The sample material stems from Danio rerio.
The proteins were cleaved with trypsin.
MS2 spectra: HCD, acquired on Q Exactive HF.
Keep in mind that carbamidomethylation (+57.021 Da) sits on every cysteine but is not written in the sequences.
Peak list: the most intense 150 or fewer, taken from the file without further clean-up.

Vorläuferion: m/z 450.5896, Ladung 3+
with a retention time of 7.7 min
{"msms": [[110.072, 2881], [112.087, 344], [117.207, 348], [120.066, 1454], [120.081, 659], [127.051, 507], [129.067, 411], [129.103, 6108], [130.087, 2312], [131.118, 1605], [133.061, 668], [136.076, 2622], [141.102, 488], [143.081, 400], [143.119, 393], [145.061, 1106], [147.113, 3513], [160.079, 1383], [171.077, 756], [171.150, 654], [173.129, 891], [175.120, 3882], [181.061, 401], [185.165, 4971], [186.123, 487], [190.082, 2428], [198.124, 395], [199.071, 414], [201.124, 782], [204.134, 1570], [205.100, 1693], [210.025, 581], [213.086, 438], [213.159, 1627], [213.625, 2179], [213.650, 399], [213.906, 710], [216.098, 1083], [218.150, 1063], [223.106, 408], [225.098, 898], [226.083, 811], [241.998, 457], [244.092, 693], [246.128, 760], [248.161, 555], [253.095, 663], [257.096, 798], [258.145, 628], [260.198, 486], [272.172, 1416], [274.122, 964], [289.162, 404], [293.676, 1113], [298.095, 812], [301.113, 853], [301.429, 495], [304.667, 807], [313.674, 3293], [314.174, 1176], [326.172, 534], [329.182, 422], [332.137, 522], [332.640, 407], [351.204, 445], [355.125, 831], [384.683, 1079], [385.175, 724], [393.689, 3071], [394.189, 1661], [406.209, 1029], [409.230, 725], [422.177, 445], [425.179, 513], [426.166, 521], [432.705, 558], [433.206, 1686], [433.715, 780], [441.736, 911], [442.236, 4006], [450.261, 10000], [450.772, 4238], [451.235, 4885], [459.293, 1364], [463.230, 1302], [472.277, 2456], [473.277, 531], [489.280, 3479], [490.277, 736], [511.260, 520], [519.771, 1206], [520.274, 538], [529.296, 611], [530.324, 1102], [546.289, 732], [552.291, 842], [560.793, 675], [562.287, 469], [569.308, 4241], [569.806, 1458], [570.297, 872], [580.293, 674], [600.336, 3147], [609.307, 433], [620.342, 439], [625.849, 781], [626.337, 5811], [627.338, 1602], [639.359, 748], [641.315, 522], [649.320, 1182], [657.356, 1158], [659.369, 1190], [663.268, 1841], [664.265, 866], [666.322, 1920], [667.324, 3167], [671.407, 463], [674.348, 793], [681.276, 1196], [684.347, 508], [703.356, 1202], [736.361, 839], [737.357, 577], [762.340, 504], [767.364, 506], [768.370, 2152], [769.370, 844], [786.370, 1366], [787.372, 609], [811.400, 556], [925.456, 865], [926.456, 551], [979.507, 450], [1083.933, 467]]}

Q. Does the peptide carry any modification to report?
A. None.

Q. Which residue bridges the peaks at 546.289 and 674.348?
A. Here the gap is 128.059, a match for glutamine (Q) with its residue mass of 128.059.

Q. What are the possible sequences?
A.
  VIVINHQHHPR | secure

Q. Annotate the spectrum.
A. 110.072 is Imm-H | 112.087 is Imm-R-NH3 | 175.120 is y1 | 185.165 is a2 | 213.159 is b2 | 272.172 is y2 | 406.209 is y6²⁺ | 409.230 is y3 | 463.230 is y7²⁺ | 511.260 is y8-NH3²⁺ | 519.771 is y8²⁺ | 520.274 is y8²⁺ 13C | 546.289 is y4 | 560.793 is y9-NH3²⁺ | 569.308 is y9²⁺ | 569.806 is y9²⁺ 13C | 625.849 is y10²⁺ | 674.348 is y5 | 811.400 is y6 | 925.456 is y7 | 926.456 is y7 13C

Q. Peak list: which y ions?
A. y1, y2, y3, y4, y5, y6, y7, y8, y9 and y10.

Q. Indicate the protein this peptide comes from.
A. Grass carp reovirus (GCRV)-induced gene 2l (gig2l, A0AC58IB34), residues 93 to 103.